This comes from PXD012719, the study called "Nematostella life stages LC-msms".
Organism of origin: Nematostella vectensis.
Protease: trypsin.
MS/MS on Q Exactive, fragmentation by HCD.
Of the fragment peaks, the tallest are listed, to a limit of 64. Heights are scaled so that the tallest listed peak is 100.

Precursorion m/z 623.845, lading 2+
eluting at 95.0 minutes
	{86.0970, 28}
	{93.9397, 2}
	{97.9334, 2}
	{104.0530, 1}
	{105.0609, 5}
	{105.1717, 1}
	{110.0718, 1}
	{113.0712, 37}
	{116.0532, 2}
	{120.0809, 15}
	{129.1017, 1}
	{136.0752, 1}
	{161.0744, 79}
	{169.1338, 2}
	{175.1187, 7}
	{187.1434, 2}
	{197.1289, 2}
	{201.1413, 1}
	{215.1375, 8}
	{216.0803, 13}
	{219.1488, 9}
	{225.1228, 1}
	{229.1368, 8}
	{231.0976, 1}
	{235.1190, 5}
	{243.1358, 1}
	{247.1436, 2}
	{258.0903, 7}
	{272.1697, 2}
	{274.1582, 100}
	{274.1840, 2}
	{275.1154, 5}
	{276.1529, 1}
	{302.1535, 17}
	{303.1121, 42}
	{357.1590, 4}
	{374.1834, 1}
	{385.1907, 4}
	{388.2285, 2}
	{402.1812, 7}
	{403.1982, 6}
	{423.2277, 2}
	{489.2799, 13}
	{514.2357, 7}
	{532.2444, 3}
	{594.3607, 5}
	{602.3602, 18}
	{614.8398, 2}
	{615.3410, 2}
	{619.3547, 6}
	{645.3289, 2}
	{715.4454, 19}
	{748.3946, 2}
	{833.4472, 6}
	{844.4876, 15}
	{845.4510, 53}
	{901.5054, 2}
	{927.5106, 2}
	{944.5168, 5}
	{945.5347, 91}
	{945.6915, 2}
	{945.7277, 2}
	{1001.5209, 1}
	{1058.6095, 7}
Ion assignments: 86.0970 [imm L/I], 104.0530 [imm M], 161.0744 [a1], 175.1187 [y1], 187.1434 [internal-IT-CO], 197.1289 [internal-IT-H2O], 215.1375 [internal-IT], 225.1228 [internal-EI-H2O], 231.0976 [internal-TE], 243.1358 [internal-EI], 274.1582 [a2], 274.1840 [y2], 302.1535 [b2], 385.1907 [b3-H2O], 388.2285 [y3], 403.1982 [b3], 489.2799 [y4], 514.2357 [b4-H2O], 532.2444 [b4], 602.3602 [y5], 614.8398 [parent-H2O++], 615.3410 [parent-NH3++], 645.3289 [b5], 715.4454 [y6], 844.4876 [y7], 927.5106 [y8-H2O], 945.5347 [y8], 1058.6095 [y9]
Candidate peptides:
- (cam)-MITEIITNVR [likely]
- M(cam)ITEIITNVR [unlikely]
The peaks do not settle the modification site.
Source protein: Vitellogenin (NEMVEDRAFT_v1g205229, A7S177)
Location: 404-413
Neutral mass: 1245.675 Da